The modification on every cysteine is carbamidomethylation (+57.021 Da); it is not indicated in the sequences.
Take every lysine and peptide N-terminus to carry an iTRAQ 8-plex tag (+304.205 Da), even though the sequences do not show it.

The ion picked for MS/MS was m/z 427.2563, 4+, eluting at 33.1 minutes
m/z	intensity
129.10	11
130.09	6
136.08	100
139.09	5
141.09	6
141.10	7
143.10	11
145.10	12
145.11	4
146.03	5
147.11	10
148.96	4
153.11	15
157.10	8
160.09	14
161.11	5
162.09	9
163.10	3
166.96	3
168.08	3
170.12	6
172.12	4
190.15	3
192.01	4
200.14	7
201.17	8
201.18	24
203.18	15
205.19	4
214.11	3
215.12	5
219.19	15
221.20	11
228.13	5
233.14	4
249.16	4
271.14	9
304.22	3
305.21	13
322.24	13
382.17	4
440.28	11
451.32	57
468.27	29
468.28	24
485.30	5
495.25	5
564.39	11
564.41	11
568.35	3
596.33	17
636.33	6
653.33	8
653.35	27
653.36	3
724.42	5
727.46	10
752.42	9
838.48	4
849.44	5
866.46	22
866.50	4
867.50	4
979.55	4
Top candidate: YQGVNLYIK - 99%
Formula: C66[13C]14H128N18[15N]2O20
Theoretical neutral mass: 1705.0024 Da
Precursor mass error: -3.7 ppm
Matched intensity: 44%
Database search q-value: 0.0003
Protein's organism: Mus musculus
Precursor neutral mass: 1704.996 Da
Order not shown by the fragments: none
Assigned peaks: 136.08: imm. Y, 451.32: y(1), 468.28: b(1), 866.46: b(5), 596.33: b(2), 305.21: intact tag, 440.28: a(1), 564.41: y(2), 727.46: y(3), 752.42: b(4), 200.14: int. NL-CO, 636.33: b(3)-NH3, 228.13: int. NL, 849.44: b(5)-NH3, 979.55: b(6), 653.36: b(3), 568.35: a(2)

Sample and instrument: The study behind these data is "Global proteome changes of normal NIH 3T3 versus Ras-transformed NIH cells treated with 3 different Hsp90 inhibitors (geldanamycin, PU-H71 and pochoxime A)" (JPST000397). The sample material stems from Mus musculus. The digest was prepared with trypsin. The instrument in this experiment was TripleTOF 5600.